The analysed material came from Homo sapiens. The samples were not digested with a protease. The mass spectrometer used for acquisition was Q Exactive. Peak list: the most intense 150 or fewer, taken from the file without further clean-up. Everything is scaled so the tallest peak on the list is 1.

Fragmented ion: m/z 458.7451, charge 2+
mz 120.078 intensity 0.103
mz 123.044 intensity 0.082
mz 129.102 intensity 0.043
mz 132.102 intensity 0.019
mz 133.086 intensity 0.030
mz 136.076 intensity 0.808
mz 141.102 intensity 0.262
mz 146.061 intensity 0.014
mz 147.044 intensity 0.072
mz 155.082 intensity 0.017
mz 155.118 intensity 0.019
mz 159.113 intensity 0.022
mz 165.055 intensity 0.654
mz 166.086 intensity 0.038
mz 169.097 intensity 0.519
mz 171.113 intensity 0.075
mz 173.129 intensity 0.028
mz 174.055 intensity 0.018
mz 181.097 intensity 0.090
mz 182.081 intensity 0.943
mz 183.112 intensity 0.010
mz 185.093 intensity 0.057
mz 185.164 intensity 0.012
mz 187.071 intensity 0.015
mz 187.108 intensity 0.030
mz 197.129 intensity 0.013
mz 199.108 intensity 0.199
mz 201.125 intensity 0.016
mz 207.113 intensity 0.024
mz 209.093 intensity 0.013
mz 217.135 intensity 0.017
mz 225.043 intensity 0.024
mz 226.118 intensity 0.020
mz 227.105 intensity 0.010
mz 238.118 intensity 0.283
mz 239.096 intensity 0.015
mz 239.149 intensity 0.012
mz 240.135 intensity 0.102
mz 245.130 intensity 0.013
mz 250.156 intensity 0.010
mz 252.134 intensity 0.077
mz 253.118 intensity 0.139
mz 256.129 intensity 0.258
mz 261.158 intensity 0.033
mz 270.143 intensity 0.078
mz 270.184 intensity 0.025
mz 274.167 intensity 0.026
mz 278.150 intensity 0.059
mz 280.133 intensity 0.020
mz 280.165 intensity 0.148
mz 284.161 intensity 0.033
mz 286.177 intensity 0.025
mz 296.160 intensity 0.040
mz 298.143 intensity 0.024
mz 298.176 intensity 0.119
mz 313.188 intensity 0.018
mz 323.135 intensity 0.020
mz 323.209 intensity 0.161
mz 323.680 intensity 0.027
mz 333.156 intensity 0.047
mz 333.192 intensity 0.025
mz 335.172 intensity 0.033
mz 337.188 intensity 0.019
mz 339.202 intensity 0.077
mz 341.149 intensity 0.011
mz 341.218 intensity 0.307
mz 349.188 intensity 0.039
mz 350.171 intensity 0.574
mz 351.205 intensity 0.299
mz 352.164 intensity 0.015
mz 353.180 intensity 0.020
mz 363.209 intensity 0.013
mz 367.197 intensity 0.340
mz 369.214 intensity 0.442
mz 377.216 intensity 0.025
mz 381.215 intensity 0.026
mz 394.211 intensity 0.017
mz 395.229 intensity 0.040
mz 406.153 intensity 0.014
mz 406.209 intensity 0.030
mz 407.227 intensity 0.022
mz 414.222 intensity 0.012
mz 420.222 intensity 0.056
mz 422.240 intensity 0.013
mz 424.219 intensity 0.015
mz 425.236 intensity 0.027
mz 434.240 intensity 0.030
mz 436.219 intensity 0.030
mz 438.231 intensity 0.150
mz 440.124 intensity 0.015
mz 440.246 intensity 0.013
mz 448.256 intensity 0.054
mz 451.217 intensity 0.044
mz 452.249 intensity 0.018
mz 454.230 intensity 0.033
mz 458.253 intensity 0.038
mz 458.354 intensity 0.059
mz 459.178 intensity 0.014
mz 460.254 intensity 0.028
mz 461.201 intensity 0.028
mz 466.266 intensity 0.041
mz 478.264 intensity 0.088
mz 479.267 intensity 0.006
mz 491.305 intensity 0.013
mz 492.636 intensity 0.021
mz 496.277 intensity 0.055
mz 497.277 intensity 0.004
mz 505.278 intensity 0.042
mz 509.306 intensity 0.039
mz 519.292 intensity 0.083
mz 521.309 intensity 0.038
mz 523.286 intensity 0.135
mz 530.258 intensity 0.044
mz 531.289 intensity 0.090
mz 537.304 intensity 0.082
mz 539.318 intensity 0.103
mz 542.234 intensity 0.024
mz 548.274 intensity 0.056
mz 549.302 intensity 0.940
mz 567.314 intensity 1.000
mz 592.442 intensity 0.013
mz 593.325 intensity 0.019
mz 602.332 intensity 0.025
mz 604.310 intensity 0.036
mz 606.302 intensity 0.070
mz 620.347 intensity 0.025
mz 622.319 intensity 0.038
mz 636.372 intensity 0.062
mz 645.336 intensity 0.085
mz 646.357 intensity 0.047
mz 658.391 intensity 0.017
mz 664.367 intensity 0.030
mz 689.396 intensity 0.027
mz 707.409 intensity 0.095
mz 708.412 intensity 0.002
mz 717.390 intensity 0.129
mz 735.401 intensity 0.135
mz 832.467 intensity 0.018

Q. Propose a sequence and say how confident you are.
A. APSIPTPAY
Confidence: 90%
Not ruled out: PASIPTPAY [10%]
The peaks leave doubt about the order of one residue pair.

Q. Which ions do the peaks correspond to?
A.
- 182.081: y1 +Y
- 253.118: y2 +A
- 350.171: y3 +P
- 451.217: y4 +T
- 548.274: y5 +P
- 169.097: b2 +AP
- 256.129: b3 +S
- 369.214: b4 +I
- 466.266: b5 +P
- 567.314: b6 +T
- 664.367: b7 +P
- 735.401: b8 +A
- 530.258: y5-H2O
- 238.118: b3-H2O
- 351.205: b4-H2O
- 448.256: b5-H2O
- 549.302: b6-H2O
- 646.357: b7-H2O
- 717.390: b8-H2O
- 141.102: a2
- 341.218: a4
- 539.318: a6
- 636.372: a7
- 707.409: a8
- 171.113: internal PT-CO
- 173.129: internal SI-CO
- 181.097: internal PT-H2O
- 183.112: internal SI-H2O
- 185.093: internal PS
- 199.108: internal PT
- 201.125: internal SI
- 252.134: internal TPA-H2O
- 270.143: internal TPA
- 278.150: internal PTP-H2O
- 280.165: internal PSI-H2O
- 296.160: internal PTP
- 298.176: internal PSI
- 367.197: internal PTPA
- 395.229: internal PSIP
- 496.277: internal PSIPT
- 593.325: internal PSIPTP
- 136.076: Y immonium
- 497.277: internal PSIPT iso1
- 708.412: a8 iso1

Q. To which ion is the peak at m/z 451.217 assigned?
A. m/z 451.217 represents y4, namely the last 4 residues (TPAY), charge 1+.

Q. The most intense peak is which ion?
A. The ion observed at m/z 567.314 is b6. It represents the first 6 residues (APSIPT), charge 1+.

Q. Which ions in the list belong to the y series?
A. y1, y2, y3, y4 and y5.